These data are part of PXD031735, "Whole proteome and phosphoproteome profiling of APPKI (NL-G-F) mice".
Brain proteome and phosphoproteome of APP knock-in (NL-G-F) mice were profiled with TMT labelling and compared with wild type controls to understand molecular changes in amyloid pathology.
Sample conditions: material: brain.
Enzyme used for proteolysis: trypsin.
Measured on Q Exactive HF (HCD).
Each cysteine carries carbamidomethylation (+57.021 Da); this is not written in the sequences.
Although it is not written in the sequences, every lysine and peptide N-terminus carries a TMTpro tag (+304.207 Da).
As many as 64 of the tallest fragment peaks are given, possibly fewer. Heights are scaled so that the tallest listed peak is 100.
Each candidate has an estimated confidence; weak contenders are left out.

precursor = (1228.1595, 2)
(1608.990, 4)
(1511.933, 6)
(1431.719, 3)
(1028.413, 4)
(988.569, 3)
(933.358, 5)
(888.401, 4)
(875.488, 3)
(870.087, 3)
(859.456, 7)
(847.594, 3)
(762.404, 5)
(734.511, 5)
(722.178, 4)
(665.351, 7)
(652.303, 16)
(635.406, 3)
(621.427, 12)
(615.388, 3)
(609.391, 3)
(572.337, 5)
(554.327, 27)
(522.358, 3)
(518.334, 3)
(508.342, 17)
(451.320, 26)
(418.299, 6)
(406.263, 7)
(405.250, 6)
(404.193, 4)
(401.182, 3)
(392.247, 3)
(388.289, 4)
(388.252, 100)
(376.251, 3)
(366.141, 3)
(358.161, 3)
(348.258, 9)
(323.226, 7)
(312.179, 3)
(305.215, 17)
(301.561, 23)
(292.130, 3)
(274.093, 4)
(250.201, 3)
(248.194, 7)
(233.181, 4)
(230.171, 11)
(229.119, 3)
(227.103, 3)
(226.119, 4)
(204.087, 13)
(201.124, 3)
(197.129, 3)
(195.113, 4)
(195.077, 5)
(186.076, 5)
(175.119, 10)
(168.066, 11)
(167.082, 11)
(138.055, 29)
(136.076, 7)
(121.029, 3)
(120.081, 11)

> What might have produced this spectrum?
T(ph)PS(ph)PPPPILEDIILGK (99%)

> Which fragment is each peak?
| m/z | ion |
|---|---|
| 451.320 | y1 |
| 508.342 | y2 |
| 621.427 | y3 |
| 734.511 | y4 |
| 847.594 | y5 |
| 1511.933 | y11 |
| 1608.990 | y12 |
| 652.303 | b3-H3PO4 |
| 305.215 | cleaved tag |